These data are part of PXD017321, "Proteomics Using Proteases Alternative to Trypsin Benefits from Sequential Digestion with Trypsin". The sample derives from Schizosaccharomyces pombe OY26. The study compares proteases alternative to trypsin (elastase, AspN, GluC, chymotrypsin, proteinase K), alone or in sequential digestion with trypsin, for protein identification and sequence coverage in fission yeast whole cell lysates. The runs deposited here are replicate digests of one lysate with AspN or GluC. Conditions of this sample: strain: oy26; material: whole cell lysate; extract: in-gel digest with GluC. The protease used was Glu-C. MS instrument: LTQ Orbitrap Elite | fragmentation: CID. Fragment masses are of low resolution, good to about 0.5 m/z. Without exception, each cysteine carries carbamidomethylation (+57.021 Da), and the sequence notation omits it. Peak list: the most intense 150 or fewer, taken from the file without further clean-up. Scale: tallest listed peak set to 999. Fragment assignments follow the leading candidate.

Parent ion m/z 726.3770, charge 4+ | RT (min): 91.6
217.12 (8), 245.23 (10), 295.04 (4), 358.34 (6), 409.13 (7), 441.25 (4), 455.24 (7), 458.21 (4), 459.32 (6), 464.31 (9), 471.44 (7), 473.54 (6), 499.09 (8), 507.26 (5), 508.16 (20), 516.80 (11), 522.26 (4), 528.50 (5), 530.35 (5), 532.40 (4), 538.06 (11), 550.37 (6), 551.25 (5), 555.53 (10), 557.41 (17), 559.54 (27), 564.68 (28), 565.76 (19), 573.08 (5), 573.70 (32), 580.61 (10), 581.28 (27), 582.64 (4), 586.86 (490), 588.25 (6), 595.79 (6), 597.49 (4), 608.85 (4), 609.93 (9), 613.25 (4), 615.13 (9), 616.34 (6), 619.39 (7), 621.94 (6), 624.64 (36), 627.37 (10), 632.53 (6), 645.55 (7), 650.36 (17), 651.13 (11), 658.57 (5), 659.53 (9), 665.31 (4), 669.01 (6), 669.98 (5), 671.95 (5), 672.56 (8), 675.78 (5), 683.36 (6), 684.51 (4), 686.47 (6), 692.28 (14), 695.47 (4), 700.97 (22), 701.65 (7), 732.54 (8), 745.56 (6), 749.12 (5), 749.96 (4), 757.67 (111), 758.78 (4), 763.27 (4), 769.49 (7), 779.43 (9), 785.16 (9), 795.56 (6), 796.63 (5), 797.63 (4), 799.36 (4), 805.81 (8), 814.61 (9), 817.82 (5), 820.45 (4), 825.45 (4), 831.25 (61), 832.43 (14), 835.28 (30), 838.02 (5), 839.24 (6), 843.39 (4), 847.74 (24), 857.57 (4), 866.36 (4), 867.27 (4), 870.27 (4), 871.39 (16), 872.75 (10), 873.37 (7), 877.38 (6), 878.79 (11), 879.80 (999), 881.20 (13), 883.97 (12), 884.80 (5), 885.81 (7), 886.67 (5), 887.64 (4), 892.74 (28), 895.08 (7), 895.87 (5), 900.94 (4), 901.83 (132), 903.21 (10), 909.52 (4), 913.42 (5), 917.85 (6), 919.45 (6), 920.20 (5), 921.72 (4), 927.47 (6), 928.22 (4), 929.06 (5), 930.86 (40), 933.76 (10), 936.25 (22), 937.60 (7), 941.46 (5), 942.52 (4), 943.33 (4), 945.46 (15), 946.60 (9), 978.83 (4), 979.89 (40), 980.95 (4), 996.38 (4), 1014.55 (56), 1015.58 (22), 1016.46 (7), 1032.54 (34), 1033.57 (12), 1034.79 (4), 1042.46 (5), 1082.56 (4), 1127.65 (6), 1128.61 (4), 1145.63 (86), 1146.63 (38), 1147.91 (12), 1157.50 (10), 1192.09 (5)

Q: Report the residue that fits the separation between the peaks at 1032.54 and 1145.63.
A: Taking the difference yields 113.09, in agreement with leucine or isoleucine (L/I), residue mass 113.08.

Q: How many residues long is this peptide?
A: Residues: 27.

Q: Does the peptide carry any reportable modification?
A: Yes, modified as follows: oxidation on M26.

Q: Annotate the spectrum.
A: y13++ at 700.97, y14++ at 757.67, y15++ at 831.25, y16++ at 879.80, y16+++ at 586.86, y17++ at 936.25, y17+++ at 624.64, y18++ at 979.89, y25+++ at 901.83, b10+ at 1032.54, b11+ at 1145.63, b10-H2O+ at 1014.55, b10+ isotope at 1033.57, b11+ isotope at 1146.63

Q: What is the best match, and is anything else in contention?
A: LSSLSKTDISLPFITADATGPKHINM[+15.9949]E (prob. 98%)

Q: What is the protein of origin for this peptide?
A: Iron-sulfur cluster biogenesis chaperone, mitochondrial (ssc1, P22774), residues 316 to 342.

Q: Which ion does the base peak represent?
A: m/z 879.80 is labelled y16++, which refers to the last 16 residues (PFITADATGPKHINME), charge 2+.